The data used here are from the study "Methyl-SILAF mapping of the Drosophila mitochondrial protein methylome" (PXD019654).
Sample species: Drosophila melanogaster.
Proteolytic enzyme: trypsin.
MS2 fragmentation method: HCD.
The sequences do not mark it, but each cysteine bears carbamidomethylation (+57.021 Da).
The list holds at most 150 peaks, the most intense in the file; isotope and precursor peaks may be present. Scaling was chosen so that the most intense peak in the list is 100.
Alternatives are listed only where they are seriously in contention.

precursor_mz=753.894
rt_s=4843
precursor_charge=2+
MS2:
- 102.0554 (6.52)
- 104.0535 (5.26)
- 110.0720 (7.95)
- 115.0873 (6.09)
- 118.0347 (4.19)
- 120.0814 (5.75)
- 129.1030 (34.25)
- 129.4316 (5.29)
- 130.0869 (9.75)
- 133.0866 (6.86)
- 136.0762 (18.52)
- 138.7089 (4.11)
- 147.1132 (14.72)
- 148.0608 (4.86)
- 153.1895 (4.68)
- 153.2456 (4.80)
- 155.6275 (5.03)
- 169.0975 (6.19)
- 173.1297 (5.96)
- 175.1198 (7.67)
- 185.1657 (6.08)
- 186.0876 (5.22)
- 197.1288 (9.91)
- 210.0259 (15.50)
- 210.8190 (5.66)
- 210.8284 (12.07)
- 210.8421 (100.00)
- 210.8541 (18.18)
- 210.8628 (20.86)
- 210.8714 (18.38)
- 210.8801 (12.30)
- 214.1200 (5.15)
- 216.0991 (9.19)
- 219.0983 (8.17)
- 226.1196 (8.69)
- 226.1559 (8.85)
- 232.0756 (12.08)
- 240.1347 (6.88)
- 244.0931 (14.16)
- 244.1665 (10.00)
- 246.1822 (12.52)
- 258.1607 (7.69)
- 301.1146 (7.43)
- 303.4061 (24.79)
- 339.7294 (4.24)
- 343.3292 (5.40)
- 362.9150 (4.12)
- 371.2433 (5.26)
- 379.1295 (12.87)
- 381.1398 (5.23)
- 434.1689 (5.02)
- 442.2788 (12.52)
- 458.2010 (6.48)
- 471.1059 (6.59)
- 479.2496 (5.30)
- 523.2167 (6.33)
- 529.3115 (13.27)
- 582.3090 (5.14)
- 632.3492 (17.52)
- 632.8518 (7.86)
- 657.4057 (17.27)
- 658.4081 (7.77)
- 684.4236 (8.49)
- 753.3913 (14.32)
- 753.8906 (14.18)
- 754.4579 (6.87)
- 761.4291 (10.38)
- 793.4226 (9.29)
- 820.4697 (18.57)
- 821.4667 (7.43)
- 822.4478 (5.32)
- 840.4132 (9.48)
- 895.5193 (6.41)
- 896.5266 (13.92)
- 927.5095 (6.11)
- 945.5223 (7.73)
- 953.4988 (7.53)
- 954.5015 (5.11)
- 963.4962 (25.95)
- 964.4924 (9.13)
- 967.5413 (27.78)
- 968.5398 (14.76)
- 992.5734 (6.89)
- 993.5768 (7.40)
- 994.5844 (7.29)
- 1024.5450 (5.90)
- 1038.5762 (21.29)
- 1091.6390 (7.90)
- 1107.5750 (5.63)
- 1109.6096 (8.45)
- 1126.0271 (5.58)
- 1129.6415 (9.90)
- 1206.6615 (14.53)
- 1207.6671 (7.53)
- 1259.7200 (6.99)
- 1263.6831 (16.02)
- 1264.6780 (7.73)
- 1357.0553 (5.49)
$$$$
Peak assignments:
y(1) +R 175.12
y(3) +VP 371.24
y(5) +GT 529.31
y(6) +K 657.41
y(7) +Y 820.47
y(8) +F 967.54
y(9) +A 1038.58
y(10) +A 1109.61
y(11) +P 1206.66
y(12) +G 1263.68
y(12)^2+ 632.35
b(2) +NE 244.09
b(3) +G 301.11
b(4)-NH3 381.14
b(6)-NH3 523.22
a(2) 216.10
parent^2+ 753.89
int(GPA) 226.12
int(PAA) 240.13
Imm-E 102.06
Imm-F 120.08
Imm-Y 136.08
y(12)^2+ iso1 632.85
y(6) iso1 658.41
y(7) iso1 821.47
y(8) iso1 968.54
y(11) iso1 1207.67
y(12) iso1 1264.68
Sequence: NEGPAAFYKGTVPR, probability 99%
Calculated monoisotopic mass: 1505.7627 Da | Share of listed intensity explained: 31% | Bond coverage: 10 of 13 | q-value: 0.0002 | Protein match: Citrate transport protein (sea, Q7KSQ0) | Protein positions: 277-290 | Taxon: Drosophila melanogaster | Measured neutral mass: 1505.773 Da